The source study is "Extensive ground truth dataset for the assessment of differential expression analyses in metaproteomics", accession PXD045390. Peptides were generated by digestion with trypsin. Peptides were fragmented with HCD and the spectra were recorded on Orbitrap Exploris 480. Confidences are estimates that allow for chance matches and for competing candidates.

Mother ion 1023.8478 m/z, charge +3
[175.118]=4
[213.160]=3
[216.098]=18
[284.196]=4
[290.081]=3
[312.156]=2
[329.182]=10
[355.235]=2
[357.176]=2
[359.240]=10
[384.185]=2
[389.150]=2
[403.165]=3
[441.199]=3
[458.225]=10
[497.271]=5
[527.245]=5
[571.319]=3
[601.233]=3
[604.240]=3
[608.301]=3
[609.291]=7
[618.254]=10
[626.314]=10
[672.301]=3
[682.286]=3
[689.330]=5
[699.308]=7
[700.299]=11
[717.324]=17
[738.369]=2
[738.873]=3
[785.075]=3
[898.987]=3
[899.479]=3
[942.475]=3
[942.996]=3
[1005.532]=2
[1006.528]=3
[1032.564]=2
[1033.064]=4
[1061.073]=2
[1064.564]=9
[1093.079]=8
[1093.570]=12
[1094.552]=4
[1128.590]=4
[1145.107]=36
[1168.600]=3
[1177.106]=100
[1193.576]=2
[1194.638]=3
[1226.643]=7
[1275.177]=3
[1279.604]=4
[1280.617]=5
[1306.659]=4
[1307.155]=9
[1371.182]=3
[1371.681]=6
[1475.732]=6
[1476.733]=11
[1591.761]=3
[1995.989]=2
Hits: {"TNIEC(+57.02)VPAGPFSGPMVVSM(+15.99)RPLAPADAIR": 0.45, "TNIEC(+57.02)VPAGPFSGPM(+15.99)VVSMRPLAPADAIR": 0.45}
Same sequence; the site is what is uncertain.
Peak identities, taking the likeliest candidate:
[175.118]=4 y1
[213.160]=3 none
[216.098]=18 b2
[284.196]=4 none
[290.081]=3 internal EC(+57.02)
[312.156]=2 b3-NH3
[329.182]=10 b3
[355.235]=2 none
[357.176]=2 internal NIE
[359.240]=10 y3
[384.185]=2 none
[389.150]=2 internal EC(+57.02)V
[403.165]=3 internal IEC(+57.02)
[441.199]=3 b4-NH3
[458.225]=10 b4
[497.271]=5 none
[527.245]=5 none
[571.319]=3 none
[601.233]=3 b5-NH3
[604.240]=3 none
[608.301]=3 none
[609.291]=7 none
[618.254]=10 b5
[626.314]=10 none
[672.301]=3 none
[682.286]=3 none
[689.330]=5 a6
[699.308]=7 b6-H2O
[700.299]=11 b6-NH3
[717.324]=17 b6
[738.369]=2 none
[738.873]=3 none
[785.075]=3 none
[898.987]=3 y17^2
[899.479]=3 none
[942.475]=3 none
[942.996]=3 none
[1005.532]=2 none
[1006.528]=3 none
[1032.564]=2 none
[1033.064]=4 none
[1061.073]=2 none
[1064.564]=9 y20^2
[1093.079]=8 none
[1093.570]=12 none
[1094.552]=4 none
[1128.590]=4 y22^2
[1145.107]=36 y23-CH4SO^2
[1168.600]=3 y23-NH3^2
[1177.106]=100 y23^2
[1193.576]=2 none
[1194.638]=3 none
[1226.643]=7 none
[1275.177]=3 none
[1279.604]=4 none
[1280.617]=5 none
[1306.659]=4 y25^2
[1307.155]=9 y25^2+i
[1371.182]=3 y26^2
[1371.681]=6 y26^2+i
[1475.732]=6 y28-H2O^2
[1476.733]=11 none
[1591.761]=3 none
[1995.989]=2 none